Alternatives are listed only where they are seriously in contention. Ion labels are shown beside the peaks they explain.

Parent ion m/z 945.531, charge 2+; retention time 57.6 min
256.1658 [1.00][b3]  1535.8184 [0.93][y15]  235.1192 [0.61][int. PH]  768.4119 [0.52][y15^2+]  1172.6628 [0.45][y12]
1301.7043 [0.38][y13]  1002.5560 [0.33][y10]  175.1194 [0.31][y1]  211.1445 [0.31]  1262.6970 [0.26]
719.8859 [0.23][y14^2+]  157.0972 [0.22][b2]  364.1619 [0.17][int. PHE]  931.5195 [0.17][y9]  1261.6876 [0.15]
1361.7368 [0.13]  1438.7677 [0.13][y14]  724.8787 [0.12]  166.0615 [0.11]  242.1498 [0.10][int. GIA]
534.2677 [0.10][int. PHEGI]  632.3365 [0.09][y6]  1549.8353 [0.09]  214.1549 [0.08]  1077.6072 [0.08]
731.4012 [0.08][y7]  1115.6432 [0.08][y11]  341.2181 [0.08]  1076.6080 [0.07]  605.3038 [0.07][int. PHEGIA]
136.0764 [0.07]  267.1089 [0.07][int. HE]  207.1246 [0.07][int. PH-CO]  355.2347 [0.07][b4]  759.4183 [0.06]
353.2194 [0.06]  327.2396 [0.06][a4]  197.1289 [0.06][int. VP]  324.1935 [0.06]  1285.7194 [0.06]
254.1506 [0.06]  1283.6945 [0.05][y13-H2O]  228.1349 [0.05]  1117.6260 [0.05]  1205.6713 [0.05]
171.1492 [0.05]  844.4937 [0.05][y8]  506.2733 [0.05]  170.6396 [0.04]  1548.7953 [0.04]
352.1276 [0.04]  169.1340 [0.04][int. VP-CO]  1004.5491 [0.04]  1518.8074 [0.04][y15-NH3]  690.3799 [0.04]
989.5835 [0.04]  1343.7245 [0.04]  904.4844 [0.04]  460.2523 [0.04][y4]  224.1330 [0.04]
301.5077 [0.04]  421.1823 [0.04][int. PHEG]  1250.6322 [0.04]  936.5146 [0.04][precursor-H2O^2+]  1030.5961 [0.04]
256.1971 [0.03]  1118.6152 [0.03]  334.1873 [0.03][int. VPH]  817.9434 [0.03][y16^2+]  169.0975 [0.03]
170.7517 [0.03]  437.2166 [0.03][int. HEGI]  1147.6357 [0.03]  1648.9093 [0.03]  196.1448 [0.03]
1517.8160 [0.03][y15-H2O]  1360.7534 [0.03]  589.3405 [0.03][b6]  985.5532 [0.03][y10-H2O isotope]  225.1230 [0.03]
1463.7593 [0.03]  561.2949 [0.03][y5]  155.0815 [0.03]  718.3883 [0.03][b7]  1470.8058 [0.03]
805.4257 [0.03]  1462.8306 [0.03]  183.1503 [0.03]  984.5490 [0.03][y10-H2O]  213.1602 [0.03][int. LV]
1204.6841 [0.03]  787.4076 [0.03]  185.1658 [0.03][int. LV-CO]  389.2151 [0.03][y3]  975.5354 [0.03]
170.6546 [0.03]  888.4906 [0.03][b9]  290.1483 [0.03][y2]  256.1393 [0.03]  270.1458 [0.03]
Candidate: GVVVPHEGIASLVATAVDR
How sure: confident
Mods: none | Backbone bonds with an ion: 17 of 18 | Measured neutral mass: 1889.047 Da

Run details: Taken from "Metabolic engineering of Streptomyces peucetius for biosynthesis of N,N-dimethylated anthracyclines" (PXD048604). Organism(s): Streptomyces peucetius subsp. caesius. For digestion, trypsin was used. Fragmentation: HCD; instrument: Q Exactive HF.